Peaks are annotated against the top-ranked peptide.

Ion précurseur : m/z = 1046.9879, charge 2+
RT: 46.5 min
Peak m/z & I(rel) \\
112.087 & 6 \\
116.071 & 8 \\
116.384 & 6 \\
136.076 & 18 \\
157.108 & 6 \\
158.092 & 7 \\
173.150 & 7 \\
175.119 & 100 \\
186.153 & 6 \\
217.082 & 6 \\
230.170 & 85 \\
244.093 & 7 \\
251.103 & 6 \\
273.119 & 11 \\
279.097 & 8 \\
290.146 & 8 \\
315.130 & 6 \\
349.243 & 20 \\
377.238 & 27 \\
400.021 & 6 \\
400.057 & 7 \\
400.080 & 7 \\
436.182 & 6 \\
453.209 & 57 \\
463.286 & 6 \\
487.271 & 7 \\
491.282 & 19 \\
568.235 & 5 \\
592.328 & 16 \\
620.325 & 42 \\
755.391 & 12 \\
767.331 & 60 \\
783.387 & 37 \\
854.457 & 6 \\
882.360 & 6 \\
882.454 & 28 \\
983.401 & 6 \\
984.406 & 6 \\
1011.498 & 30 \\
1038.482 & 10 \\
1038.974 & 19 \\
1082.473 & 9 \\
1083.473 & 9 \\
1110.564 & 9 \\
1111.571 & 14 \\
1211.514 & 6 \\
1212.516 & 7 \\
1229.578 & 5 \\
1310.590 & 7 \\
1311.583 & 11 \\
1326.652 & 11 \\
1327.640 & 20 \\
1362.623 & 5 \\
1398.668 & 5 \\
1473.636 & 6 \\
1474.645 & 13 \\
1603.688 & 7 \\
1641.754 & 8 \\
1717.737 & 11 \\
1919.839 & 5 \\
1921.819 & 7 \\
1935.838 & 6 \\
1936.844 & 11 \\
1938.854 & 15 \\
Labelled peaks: 175.119 [y1], 290.146 [y2], 453.209 [y3], 568.235 [y4], 767.331 [y6], 882.360 [y7], 983.401 [y8], 1082.473 [y9], 1211.514 [y10], 1310.590 [y11], 1473.636 [y12], 377.238 [b1], 491.282 [b2], 620.325 [b3], 783.387 [b4], 882.454 [b5], 1011.498 [b6], 1110.564 [b7], 1326.652 [b9], 157.108 [y1-H2O], 158.092 [y1-NH3], 273.119 [y2-NH3], 436.182 [y3-NH3], 349.243 [a1], 463.286 [a2], 592.328 [a3], 755.391 [a4], 854.457 [a5], 1038.482 [precursor-NH3++], 217.082 [internal-TD], 244.093 [internal-NE], 251.103 [internal-DY-CO], 279.097 [internal-DY], 315.130 [internal-DAQ], 112.087 [imm R-NH3], 136.076 [imm Y], 230.170 [cleaved tag], 984.406 [y8 isotope], 1083.473 [y9 isotope], 1212.516 [y10 isotope], 1311.583 [y11 isotope]
Proposed sequence: [TMT6plex]-FNEYVEVTDAQDYDR (99%)
Mods: a TMT 6/10/11-plex tag on the N-terminus
Theoretical neutral mass: 2091.9588 Da
Error: +1.2 ppm
Intensity explained: 78%
Backbone bonds with an ion: 13 of 14
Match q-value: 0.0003
Neutral mass: 2091.961 Da

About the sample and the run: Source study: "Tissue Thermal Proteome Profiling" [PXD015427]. Organism: Rattus norvegicus. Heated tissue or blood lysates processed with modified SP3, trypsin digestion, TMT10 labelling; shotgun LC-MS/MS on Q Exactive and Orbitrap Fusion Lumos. Enzymatic digestion was performed using trypsin. The peptide ions were fragmented by HCD.